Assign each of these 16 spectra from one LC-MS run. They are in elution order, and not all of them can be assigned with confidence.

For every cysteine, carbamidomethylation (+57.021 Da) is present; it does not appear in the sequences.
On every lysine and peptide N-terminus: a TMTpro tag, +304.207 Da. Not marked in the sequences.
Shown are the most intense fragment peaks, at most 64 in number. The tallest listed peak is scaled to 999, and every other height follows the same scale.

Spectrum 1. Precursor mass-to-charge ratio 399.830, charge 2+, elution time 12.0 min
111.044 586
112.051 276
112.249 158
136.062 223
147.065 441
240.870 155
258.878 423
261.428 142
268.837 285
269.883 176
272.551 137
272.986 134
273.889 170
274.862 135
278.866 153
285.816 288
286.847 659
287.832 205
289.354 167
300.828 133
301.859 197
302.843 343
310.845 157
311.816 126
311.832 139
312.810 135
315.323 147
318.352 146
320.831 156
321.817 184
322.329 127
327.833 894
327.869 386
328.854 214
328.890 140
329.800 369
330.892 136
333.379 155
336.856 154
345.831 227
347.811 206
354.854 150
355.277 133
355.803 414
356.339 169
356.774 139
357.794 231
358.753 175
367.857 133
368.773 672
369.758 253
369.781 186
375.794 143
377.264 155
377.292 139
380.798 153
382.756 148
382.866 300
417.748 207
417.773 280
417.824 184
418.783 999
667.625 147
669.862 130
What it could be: no peptide assigned

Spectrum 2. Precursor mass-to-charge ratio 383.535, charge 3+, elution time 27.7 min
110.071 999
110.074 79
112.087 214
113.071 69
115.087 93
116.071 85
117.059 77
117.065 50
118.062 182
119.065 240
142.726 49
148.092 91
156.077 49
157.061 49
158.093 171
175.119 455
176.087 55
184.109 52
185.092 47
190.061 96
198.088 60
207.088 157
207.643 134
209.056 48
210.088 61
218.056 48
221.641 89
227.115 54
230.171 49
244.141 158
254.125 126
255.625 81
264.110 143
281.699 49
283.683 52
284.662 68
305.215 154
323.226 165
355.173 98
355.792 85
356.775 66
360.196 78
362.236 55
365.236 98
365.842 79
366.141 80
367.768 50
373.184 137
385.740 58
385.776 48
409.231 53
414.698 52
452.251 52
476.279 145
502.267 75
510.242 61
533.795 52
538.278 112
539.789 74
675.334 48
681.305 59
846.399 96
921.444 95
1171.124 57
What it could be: not identified

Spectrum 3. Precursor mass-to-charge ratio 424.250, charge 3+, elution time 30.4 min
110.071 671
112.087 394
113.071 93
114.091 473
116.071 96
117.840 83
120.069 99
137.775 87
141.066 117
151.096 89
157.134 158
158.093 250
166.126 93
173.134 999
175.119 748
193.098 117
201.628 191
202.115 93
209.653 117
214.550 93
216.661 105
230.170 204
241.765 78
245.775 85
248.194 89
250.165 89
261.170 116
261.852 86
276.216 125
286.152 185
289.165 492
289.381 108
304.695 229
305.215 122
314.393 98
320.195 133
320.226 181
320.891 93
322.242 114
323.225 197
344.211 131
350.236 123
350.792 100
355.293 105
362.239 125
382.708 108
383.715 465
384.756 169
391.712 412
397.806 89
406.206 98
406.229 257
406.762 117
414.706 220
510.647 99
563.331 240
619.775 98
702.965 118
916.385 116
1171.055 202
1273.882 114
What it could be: no peptide assigned

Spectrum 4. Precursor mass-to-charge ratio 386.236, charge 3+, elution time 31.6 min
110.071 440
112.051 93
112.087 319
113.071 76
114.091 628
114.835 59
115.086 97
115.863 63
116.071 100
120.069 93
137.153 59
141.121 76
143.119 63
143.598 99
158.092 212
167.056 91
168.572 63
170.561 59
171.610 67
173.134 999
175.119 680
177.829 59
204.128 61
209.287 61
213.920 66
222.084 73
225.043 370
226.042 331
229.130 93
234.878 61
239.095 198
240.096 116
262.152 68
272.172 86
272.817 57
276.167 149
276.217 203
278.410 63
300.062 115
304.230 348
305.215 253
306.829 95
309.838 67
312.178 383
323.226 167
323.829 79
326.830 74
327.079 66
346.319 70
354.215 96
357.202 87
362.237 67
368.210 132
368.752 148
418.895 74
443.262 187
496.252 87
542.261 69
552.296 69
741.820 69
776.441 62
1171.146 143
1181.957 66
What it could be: unassigned

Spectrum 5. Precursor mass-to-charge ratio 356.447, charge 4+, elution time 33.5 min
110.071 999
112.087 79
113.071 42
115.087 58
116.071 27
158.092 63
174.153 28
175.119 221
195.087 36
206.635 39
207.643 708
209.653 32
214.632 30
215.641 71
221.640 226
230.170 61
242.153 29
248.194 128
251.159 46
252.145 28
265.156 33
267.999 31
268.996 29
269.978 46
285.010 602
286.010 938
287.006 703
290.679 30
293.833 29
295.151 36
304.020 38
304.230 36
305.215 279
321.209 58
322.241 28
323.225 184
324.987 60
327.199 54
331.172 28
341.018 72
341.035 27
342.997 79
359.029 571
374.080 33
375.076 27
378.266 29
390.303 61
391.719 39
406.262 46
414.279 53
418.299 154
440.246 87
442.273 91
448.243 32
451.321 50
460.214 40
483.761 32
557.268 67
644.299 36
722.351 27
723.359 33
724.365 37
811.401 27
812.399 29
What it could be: no reliable match

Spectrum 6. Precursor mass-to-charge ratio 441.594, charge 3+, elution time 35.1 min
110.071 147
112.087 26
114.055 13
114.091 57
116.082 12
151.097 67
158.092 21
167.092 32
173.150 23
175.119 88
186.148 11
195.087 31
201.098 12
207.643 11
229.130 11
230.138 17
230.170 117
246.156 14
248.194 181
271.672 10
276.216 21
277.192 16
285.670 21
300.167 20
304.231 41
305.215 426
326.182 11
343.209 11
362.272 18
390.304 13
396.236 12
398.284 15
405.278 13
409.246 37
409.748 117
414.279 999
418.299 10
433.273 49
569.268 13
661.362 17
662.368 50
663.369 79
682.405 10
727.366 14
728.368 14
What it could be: {"QHASSGK": 0.40}
Marked peaks: y4 682.405; b1 433.273; b2^2 285.670; y2-NH3^2 246.156; a1 405.278; immonium H 110.071; intact tag 305.215

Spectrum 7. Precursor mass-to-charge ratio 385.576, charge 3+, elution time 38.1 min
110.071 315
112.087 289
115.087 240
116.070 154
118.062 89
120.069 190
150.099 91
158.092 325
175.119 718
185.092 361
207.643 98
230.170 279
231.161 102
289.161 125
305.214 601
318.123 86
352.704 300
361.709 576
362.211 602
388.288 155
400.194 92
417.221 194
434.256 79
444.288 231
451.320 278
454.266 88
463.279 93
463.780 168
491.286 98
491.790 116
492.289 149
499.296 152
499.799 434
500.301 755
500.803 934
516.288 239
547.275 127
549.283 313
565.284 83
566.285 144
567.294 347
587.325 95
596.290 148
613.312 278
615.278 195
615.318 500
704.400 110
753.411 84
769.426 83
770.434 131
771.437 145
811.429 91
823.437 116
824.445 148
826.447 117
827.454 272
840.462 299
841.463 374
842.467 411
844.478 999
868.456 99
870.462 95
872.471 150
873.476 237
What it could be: none found

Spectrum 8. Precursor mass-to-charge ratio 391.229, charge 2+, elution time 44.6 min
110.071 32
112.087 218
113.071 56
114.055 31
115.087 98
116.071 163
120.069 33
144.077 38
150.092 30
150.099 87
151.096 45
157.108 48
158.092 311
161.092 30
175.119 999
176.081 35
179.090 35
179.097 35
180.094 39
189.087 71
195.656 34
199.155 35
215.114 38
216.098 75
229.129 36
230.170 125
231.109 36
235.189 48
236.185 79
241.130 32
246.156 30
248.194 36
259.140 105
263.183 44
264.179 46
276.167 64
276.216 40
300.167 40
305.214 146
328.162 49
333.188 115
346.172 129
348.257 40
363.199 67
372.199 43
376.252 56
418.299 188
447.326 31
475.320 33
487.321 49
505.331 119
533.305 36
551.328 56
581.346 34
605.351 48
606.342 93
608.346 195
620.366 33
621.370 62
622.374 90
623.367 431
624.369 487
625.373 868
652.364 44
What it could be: unidentified

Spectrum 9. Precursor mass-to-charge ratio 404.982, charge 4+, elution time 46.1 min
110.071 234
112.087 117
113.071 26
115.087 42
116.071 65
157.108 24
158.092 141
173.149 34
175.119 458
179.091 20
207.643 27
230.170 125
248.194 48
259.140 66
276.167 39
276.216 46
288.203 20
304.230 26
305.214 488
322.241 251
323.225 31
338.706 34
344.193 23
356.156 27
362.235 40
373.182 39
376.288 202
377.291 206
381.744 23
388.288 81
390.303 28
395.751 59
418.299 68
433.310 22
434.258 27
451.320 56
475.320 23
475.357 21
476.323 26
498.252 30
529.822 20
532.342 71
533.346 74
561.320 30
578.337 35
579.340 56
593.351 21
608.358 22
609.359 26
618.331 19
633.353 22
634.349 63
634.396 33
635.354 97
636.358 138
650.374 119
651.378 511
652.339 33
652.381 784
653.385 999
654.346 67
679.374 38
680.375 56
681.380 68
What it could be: no confident match

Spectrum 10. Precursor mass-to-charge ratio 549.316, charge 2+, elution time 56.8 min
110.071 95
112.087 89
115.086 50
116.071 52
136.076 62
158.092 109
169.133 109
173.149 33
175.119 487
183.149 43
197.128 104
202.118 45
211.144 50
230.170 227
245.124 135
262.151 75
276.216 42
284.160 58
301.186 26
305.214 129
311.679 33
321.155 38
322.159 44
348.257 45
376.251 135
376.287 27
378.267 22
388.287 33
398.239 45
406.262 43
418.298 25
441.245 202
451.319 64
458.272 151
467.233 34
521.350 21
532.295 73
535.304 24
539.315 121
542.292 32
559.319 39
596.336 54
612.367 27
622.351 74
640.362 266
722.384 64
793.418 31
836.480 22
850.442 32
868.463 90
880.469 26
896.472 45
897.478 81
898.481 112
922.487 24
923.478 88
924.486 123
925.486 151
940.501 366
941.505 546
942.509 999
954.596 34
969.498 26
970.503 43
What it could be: {"AYTPVSR": 0.80}
Marked peaks: y1 175.119; y2 262.151; y4 458.272; y5 559.319; y6 722.384; b1 376.251; b2 539.315; b3 640.362; b5 836.480; y1-NH3 158.092; y2-NH3 245.124; y4-NH3 441.245; y5-NH3 542.292; b3-H2O 622.351; a1 348.257; a3 612.367; PVS internal 284.160; immonium R-NH3 112.087; immonium Y 136.076; intact tag 305.214

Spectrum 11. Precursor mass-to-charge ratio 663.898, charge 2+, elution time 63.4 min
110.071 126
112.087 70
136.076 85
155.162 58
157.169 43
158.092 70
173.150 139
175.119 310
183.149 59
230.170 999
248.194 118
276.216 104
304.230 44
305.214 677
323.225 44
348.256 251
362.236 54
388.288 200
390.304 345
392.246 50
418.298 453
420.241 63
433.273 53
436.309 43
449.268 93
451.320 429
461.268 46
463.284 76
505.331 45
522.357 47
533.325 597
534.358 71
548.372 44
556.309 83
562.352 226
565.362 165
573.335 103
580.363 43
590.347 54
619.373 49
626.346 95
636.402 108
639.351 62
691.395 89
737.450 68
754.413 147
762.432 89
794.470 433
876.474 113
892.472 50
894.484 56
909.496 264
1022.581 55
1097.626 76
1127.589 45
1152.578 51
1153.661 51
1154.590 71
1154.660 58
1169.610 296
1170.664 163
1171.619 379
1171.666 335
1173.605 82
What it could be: {"IDNSAAK": 0.25}
Marked peaks: y1 451.320; y2 522.357; y5 794.470; y6 909.496; b1 418.298; b2 533.325; b6 876.474; y6-NH3 892.472; a1 390.304; a2 505.331; a3 619.373; intact tag 305.214

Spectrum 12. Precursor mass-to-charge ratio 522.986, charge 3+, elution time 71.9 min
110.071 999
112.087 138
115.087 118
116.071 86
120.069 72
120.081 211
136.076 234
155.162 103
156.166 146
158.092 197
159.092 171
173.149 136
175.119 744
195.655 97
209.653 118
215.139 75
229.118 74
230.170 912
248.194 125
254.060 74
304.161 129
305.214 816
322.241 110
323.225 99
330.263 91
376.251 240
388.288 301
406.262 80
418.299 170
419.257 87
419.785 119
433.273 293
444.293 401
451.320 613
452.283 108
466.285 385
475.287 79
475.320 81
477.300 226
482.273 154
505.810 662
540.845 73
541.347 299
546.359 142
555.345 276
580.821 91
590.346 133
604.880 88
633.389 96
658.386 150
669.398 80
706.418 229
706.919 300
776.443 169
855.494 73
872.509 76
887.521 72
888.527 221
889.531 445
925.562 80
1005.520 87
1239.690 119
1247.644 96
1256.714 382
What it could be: no confident match

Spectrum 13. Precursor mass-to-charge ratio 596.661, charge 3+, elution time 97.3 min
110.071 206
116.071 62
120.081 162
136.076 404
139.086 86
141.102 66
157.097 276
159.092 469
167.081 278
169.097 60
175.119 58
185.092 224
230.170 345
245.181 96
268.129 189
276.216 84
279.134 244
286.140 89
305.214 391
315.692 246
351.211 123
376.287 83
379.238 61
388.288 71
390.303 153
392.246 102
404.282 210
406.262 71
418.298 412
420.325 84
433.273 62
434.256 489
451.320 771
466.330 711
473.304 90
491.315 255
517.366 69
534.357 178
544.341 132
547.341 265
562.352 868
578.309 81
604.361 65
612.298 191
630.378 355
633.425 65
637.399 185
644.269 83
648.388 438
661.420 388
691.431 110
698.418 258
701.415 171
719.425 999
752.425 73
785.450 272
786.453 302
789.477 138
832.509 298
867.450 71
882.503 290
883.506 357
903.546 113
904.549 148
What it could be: unassigned

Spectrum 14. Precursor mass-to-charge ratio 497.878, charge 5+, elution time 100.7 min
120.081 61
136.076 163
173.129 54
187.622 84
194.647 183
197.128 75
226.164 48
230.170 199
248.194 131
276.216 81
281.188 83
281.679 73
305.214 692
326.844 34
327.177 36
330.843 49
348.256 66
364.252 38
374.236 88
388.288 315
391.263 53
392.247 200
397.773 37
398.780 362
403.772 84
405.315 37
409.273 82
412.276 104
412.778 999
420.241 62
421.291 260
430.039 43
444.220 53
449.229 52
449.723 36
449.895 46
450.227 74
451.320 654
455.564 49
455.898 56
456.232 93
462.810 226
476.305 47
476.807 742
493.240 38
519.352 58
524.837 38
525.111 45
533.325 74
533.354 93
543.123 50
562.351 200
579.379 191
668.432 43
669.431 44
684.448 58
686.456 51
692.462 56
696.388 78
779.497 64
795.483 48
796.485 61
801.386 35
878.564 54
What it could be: not identified

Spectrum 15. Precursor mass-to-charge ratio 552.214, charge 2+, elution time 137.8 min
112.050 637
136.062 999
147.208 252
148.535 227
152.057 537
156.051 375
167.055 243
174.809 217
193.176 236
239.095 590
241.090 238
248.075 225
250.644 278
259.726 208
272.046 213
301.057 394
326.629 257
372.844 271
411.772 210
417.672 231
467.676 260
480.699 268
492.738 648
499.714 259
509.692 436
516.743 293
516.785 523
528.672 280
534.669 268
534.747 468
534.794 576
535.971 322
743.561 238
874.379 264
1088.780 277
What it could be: not identified

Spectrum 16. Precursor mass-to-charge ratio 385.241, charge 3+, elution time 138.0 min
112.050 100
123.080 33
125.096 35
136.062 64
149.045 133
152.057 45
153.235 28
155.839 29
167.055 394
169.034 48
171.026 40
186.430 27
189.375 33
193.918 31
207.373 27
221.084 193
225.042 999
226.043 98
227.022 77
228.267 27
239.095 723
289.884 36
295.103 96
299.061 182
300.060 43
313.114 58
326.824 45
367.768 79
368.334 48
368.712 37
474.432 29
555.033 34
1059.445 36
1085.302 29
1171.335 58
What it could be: no confident match

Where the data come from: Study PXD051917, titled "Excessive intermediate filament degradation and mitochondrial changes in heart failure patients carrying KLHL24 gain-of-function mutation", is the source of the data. The sample is from Homo sapiens. Proteolysis: trypsin. The spectra come from Orbitrap Exploris 480, and fragmentation was by HCD.